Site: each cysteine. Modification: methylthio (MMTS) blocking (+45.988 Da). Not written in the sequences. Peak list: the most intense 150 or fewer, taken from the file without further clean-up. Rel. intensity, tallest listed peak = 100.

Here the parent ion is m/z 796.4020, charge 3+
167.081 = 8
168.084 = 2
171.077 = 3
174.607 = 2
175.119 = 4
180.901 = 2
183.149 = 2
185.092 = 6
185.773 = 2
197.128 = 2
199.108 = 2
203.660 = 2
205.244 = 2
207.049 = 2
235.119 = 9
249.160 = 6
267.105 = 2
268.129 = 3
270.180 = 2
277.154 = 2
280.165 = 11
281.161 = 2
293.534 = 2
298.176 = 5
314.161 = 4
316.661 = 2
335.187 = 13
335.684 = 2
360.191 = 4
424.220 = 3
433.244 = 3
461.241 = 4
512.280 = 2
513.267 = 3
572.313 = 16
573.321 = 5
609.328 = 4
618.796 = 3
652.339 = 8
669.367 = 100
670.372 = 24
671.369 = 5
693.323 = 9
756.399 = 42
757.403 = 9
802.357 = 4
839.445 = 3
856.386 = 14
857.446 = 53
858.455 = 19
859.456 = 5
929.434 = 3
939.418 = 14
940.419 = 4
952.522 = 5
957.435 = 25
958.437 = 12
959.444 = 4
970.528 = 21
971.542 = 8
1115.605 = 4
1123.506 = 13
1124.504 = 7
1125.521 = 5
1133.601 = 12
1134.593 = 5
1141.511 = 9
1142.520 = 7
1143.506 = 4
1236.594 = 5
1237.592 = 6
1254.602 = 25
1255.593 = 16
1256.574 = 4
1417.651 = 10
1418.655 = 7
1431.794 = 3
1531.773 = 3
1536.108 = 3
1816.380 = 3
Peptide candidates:
1. HPPICVYTPSLYLTSPPTQAR | 0.99
Modified residues: only the fixed ones
Molecular formula: C108H167N27O30S2
Calculated monoisotopic mass: 2386.1814 Da
Error: +1.2 ppm
Matched intensity: 84%
Backbone bonds with an ion: 12 of 20
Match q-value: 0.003
From protein: Uncharacterized protein LOC113469268 (LOC113469268, A0A3Q0J7F0)
Residues: 20-40
Organism: Diaphorina citri
Measured neutral mass: 2386.184 Da
Cleavage: one end was not made by the enzyme
Assigned peaks:
m/z 175.119: y1 +R
m/z 572.313: y5
m/z 669.367: y6 +P
m/z 335.187: y6^2
m/z 756.399: y7 +S
m/z 857.446: y8 +T
m/z 970.528: y9 +L
m/z 1133.601: y10 +Y
m/z 235.119: b2 +HP
m/z 693.323: b6
m/z 856.386: b7 +Y
m/z 957.435: b8 +T
m/z 1141.511: b10 +PS
m/z 1254.602: b11 +L
m/z 1417.651: b12 +Y
m/z 652.339: y6-NH3
m/z 839.445: y8-H2O
m/z 952.522: y9-H2O
m/z 314.161: b3-H2O
m/z 939.418: b8-H2O
m/z 1123.506: b10-H2O
m/z 1236.594: b11-H2O
m/z 618.796: b11-H2O^2
m/z 929.434: a8
m/z 167.081: int. PS-H2O
m/z 185.092: int. PS
m/z 199.108: int. TP
m/z 249.160: int. LY-CO
m/z 277.154: int. LY
m/z 280.165: int. PSL-H2O
m/z 298.176: int. PSL
m/z 424.220: int. PPTQ
m/z 461.241: int. VYTP
m/z 168.084: int. PS-H2O 13C
m/z 573.321: y5 13C
m/z 670.372: y6 13C
m/z 671.369: y6 13C2
m/z 757.403: y7 13C
m/z 858.455: y8 13C
m/z 859.456: y8 13C2
m/z 940.419: b8-H2O 13C
m/z 958.437: b8 13C
m/z 959.444: b8 13C2
m/z 1124.504: b10-H2O 13C
m/z 1142.520: b10 13C
m/z 1237.592: b11-H2O 13C
m/z 1418.655: b12 13C

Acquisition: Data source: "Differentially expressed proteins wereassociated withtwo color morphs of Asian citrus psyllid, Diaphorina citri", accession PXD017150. The sample was sourced from Diaphorina citri. Whole psyllids cryoground, TCA/acetone precipitation, urea/TEAB resuspension, DTT reduction, MMTS alkylation, trypsin digestion, MCX SPE cleanup; LC-MS/MS on a Q Exactive. The enzyme used for digestion was trypsin. Spectrometer: Q Exactive.